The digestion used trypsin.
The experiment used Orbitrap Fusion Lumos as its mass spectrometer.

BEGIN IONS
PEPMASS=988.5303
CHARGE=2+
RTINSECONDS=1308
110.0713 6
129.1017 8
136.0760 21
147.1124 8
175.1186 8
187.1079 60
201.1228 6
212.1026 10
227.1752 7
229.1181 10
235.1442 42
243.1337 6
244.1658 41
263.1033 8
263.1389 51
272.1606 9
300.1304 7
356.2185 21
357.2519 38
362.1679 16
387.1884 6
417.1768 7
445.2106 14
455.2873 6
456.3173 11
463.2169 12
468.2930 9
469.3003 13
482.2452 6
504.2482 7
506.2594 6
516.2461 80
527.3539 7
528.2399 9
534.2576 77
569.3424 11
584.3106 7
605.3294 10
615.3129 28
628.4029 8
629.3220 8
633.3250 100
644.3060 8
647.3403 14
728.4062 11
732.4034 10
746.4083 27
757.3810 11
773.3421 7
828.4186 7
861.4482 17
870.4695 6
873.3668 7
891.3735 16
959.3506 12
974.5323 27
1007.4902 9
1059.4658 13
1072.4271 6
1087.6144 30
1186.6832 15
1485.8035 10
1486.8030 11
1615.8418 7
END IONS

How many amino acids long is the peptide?
17 amino acid residues.

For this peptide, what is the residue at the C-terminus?
K, lysine.

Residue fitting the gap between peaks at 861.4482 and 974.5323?
The peaks are 113.0841 apart, matching leucine or isoleucine (L/I) with residue mass 113.0841.

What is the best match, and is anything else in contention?
VYVEGNQVIIEYTHLAK
Est. probability: 99%

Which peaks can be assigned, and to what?
b2	263.1389
a2	235.1442
y9	1087.6144
y8	974.5323
internal IIE	356.2185
imm(Y)	136.0760
y7	861.4482
y10	1186.6832
y13 iso1	1486.8030
y5	569.3424
y13	1485.8035
y6	732.4034
y4	468.2930
y1-H2O	129.1017
b6-H2O	644.3060
y1	147.1124
internal GNQ	300.1304
b7-NH3	773.3421
internal VIIE	455.2873
y2-NH3	201.1228
imm(H)	110.0713

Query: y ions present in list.
y1, y4, y5, y6, y7, y8, y9, y10 and y13.